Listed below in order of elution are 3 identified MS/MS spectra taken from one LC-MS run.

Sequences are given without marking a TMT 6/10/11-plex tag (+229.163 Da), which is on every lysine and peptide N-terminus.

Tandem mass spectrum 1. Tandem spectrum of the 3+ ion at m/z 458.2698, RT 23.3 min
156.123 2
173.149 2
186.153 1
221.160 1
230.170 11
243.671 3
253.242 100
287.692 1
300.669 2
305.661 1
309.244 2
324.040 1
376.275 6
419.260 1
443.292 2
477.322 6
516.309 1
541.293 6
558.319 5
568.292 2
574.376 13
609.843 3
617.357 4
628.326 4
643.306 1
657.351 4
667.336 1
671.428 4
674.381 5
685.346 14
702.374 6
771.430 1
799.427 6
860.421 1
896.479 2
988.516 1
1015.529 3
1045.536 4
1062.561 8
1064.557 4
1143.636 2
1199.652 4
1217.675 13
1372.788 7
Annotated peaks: 685.346 (b5-NH3), 574.376 (y3), 230.170 (tag ion), 1372.788 (prec), 799.427 (b6), 541.293 (b3-NH3), 477.322 (y2), 702.374 (b5), 376.275 (y1), 674.381 (a5), 558.319 (b3), 671.428 (y4), 628.326 (b4-NH3), 443.292 (b2), 896.479 (b7), 771.430 (a6), 287.692 (y3(2+))
Matches:
1) GRDSGPPTK | 99%
Precursor error: -0.0 ppm | Explained intensity: 36% | Cleavages seen: 6 of 8 | Source protein: Nuclear ubiquitous casein and cyclin-dependent kinase substrate 1 (NUCKS1, Q9H1E3) | Protein's organism: Homo sapiens | Peptide ends: one end was not made by the enzyme

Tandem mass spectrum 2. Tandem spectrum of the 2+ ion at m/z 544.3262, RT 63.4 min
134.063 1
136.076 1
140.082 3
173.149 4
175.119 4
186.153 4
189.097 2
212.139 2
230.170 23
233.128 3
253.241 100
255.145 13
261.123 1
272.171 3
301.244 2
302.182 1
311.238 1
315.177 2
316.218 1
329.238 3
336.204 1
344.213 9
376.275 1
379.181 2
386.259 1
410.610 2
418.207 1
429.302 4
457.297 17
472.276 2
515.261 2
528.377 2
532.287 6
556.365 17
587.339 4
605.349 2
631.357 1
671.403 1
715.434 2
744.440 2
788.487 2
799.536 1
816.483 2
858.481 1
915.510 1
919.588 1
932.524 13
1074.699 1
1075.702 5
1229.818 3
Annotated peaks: 230.170 (tag ion), 457.297 (b2), 556.365 (b3), 255.145 (y2-NH3), 344.213 (b1), 532.287 (y4), 429.302 (a2), 175.119 (y1), 272.171 (y2), 515.261 (y4-NH3), 816.483 (b5), 788.487 (a5), 744.440 (y6), 316.218 (a1), 631.357 (y5), 418.207 (y3-NH3), 136.076 (Y immonium)
Matches:
1) NLVPYPR | 98%
Precursor error: -0.9 ppm | Explained intensity: 38% | Cleavages seen: 5 of 6 | Peptide ends: one end was not made by the enzyme

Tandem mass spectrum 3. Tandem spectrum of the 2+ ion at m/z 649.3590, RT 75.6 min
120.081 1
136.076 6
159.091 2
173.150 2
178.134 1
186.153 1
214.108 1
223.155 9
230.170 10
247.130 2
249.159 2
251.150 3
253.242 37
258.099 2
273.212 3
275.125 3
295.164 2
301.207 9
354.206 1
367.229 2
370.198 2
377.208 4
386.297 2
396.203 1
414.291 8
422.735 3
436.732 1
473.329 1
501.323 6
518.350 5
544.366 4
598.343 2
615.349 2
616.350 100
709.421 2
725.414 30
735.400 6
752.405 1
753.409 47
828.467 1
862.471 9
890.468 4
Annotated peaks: 616.350 (b4), 753.409 (b5), 725.414 (a5), 230.170 (tag ion), 223.155 (int HI-CO), 301.207 (b1), 862.471 (a6), 414.291 (b2), 136.076 (Y immonium), 735.400 (b5-H2O), 501.323 (b3), 377.208 (b5(2+)), 890.468 (b6), 251.150 (int HI), 275.125 (int HH), 273.212 (a1), 247.130 (int HH-CO), 598.343 (b4-H2O), 386.297 (a2), 295.164 (y2), 473.329 (a3), 436.732 (b6-H2O(2+))
Matches:
1) ALSDHHIYL | 99%
Precursor error: +0.4 ppm | Explained intensity: 78% | Cleavages seen: 7 of 8 | Source protein: Fructose-bisphosphate aldolase A (ALDOA, P04075) | Protein's organism: Homo sapiens | Peptide ends: one end was not made by the enzyme

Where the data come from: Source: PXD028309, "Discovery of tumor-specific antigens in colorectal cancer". Sampled organism(s): Homo sapiens. The study searches for MHC class I-presented tumor-specific antigens in colorectal cancer using a proteogenomic approach with personalized RNA-seq databases. Immunopeptidomes were profiled from colorectal cancer cell lines (four TMT-multiplexed technical replicates per line) and from patient tumors with matched normal adjacent tissue multiplexed in one run per patient. CHAPS lysis, W6/32 anti-HLA class I immunoprecipitation of MHC I peptides, TMT labeling (TMT6plex cell lines, TMT10plex tissues), C18 desalting; nanoLC C18 106-min gradient, Orbitrap Exploris 480 positive mode DDA top20. Conditions of this sample: material: colon tissue (tumor and matched normal adjacent tissue); clinical group: colorectal cancer patient; extract: MHC class I immunoprecipitation (W6/32); tmt channels: normal adjacent tissue (126) and tumor (127N). The proteins underwent trypsin digestion. Data were collected on Orbitrap Exploris 480.